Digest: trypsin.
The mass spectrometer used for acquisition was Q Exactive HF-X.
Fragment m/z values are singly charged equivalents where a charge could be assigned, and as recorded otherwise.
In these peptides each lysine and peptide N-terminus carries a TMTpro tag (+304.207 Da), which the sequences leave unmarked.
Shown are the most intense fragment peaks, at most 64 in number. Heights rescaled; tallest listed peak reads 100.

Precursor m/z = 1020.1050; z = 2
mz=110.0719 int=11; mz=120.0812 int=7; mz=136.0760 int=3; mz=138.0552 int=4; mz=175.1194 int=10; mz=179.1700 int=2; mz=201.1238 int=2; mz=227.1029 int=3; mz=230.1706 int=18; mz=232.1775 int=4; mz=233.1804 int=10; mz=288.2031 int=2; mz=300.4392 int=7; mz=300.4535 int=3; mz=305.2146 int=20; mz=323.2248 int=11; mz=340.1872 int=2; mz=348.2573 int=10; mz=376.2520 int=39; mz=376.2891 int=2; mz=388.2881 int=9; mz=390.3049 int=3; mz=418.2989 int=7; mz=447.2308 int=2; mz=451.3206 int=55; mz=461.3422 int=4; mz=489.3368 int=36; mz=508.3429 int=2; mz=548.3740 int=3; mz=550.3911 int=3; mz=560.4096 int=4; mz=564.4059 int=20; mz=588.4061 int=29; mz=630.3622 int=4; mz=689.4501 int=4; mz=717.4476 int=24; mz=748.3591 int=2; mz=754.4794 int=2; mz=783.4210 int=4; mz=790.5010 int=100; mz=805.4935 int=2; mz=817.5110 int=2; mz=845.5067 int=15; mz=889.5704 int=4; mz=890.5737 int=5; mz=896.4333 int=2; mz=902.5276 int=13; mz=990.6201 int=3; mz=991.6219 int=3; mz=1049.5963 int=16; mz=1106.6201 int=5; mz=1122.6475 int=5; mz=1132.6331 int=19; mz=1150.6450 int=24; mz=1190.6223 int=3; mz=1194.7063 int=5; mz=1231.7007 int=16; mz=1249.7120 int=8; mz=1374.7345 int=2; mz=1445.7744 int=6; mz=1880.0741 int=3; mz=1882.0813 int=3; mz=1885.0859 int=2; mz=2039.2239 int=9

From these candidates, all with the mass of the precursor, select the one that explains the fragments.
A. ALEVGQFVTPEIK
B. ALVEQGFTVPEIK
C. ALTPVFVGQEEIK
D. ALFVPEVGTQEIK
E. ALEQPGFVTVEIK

B fits best. Matched b and y ions stand at 10 for A, 15 for B, 5 for C, 4 for D and 4 for E.

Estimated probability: 0.99
Assignments: 451.3206 is y1 +K, 564.4059 is y2 +I, 790.5010 is y4 +PE, 889.5704 is y5 +V, 990.6201 is y6 +T, 1194.7063 is y8 +GF, 376.2520 is b1 +A, 489.3368 is b2 +L, 588.4061 is b3 +V, 717.4476 is b4 +E, 845.5067 is b5 +Q, 902.5276 is b6 +G, 1049.5963 is b7 +F, 1150.6450 is b8 +T, 1249.7120 is b9 +V, 1132.6331 is b8-H2O, 1231.7007 is b9-H2O, 348.2573 is a1, 461.3422 is a2, 560.4096 is a3, 689.4501 is a4, 817.5110 is a5, 1122.6475 is a8, 201.1238 is int(TV), 227.1029 is int(PE), 340.1872 is int(PEI), 120.0812 is imm(F), 305.2146 is tag ion, 991.6219 is y6 isotope